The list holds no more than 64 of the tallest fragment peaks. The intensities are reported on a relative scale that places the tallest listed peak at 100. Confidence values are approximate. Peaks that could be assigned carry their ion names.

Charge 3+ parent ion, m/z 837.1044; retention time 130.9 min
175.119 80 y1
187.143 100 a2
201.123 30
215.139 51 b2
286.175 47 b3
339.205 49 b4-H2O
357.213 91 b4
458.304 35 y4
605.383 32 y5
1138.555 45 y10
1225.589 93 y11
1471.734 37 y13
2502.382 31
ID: TIAAIPEATAVFVSSDEMAFGLIR
Confidence: 0.90
Other possibilities: none close
Modifications: none; Elemental formula: C113H181N27O35S; Calculated monoisotopic mass: 2508.2934 Da; Mass error: -0.8 ppm; Matched intensity: 92%; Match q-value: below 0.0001; From protein: LacI family DNA-binding transcriptional regulator (NMQ05_02065, A0ACD4B7T4); Observed mass: 2508.291 Da; Order not fixed by the main ion series: T1-I2, I5-V11, F12-V13, S15-A19, G21-I23

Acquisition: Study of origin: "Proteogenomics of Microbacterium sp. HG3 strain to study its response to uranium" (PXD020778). organism=Microbacterium sp. Proteolysis was carried out with trypsin. Spectrometer: Q Exactive HF.